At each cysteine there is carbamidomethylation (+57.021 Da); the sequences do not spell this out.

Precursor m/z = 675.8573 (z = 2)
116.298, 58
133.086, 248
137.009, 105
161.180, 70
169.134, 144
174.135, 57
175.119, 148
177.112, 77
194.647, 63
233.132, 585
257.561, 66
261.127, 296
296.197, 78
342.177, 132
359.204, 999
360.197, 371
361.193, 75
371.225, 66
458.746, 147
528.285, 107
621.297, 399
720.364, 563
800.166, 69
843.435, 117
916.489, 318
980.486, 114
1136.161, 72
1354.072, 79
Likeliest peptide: LEKM(ox)LVFDPSR
Reliability: firm, 99%
Modifications: oxidation on M4 | Elemental formula: C60H99N15O18S | Calculated monoisotopic mass: 1349.7013 Da | Precursor error: -0.9 ppm | Explained intensity: 71% | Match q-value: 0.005 | Observed mass: 1349.700 Da | Cleavage: one end was not made by the enzyme
Peak identities:
175.119	y1
233.132	internal-M(ox)L-CO
261.127	internal-M(ox)L
342.177	y3-NH3
359.204	y3
360.197	internal-M(ox)LV
371.225	b3
621.297	y5
720.364	y6
916.489	y8-CH4SO
980.486	y8

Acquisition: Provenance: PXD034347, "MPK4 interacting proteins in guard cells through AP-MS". Organism(s): Arabidopsis thaliana. Conditions of this sample: treatment: bait: anti-FLAG immunoprecipitation; extract: anti-FLAG immunoprecipitate. Digested with trypsin. Run on Q Exactive, fragmented with HCD.